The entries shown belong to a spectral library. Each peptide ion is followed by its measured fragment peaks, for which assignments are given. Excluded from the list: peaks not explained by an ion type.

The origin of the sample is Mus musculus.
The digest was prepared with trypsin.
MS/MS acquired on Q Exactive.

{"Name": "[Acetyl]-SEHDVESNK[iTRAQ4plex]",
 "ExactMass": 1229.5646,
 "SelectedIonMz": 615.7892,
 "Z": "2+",
 "data": [[291.214,100,"y1"],[110.071,58,"imm. H"],[145.108,55,"tag ion"],[835.428,13,"y6"],[603.322,13,"y4-H2O"],[621.335,11,"y4"],[492.290,10,"y3"]]}
Probability: 99%

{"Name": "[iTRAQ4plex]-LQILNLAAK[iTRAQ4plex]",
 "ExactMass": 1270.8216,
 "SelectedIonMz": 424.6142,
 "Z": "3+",
 "data": [[291.215,100,"y1"],[499.336,92,"b3"],[362.252,74,"y2"],[386.252,66,"b2"],[433.289,43,"y3"],[145.108,26,"tag ion"],[726.464,23,"b5"],[258.193,21,"b1"],[612.420,16,"b4"],[471.341,16,"a3"],[230.198,8,"a1"],[546.373,6,"y4"],[228.134,5,"internal-LN"]]}
Probability: 99%

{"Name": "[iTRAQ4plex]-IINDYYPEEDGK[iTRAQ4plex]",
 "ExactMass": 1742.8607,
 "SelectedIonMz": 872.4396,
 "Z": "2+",
 "data": [[348.236,100,"y2"],[145.109,74,"tag ion"],[818.402,69,"y6"],[600.347,65,"b4"],[291.213,38,"y1"],[258.192,34,"b1"],[592.306,21,"y4"],[463.263,19,"y3"],[230.198,19,"a1"],[981.463,16,"y7"],[763.405,14,"b5"],[136.075,13,"imm. Y"],[371.276,11,"b2"],[800.389,10,"y6-H2O"],[574.298,10,"y4-H2O"],[485.318,10,"b3"],[721.349,9,"y5"],[1259.564,8,"y9"],[230.077,8,"internal-ND"],[199.108,7,"internal-PE-CO"],[227.104,7,"internal-PE"]]}
Probability: 99%

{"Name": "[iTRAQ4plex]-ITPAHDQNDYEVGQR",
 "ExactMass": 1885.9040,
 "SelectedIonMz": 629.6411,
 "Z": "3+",
 "data": [[110.071,100,"imm. H"],[527.331,74,"b4"],[751.374,45,"y6"],[390.212,44,"b6^2"],[175.119,38,"y1"],[145.108,32,"tag ion"],[459.267,30,"y4"],[588.311,21,"y5"],[980.444,20,"y8"],[359.241,20,"b2"],[253.093,19,"internal-HD"],[866.400,19,"y7"],[1223.530,17,"y10"],[1108.502,17,"y9"],[568.774,15,"b9^2"],[360.199,15,"y3"],[1091.480,15,"y9-NH3"],[499.337,14,"a4"],[332.698,13,"b5^2"],[258.193,11,"b1"],[136.076,11,"imm. Y"],[343.172,9,"y3-NH3"],[421.181,9,"internal-PAHD"],[560.263,8,"b9-NH3^2"],[158.092,8,"y1-NH3"],[963.412,7,"y8-NH3"]]}
Probability: 99%